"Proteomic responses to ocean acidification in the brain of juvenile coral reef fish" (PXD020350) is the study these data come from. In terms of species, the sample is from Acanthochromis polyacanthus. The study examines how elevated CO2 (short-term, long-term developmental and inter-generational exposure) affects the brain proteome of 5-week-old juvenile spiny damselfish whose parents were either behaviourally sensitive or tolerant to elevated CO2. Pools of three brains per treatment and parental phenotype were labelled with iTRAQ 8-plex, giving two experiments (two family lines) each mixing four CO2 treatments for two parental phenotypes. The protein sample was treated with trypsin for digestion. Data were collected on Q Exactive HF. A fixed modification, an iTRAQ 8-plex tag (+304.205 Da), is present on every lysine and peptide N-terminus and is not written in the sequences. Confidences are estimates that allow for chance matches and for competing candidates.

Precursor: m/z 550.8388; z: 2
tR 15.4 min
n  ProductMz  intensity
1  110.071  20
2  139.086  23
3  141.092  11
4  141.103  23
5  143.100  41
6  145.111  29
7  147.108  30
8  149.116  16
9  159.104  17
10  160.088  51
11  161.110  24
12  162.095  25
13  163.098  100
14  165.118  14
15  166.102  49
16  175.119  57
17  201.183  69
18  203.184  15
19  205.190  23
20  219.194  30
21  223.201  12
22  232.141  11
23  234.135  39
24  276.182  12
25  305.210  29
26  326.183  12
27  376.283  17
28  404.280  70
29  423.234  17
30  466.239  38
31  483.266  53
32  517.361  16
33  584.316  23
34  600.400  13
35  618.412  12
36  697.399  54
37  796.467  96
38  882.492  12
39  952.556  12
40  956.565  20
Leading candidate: VLTPPNR 98%
Calculated monoisotopic mass: 1099.6656 Da | Bonds covered: 4 of 6 | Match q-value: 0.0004
Assigned peaks: 175.12 = y1; 483.27 = y4; 584.32 = y5; 697.40 = y6; 404.28 = b1; 517.36 = b2; 618.41 = b3; 466.24 = y4-NH3; 600.40 = b3-H2O; 376.28 = a1; 305.21 = cleaved tag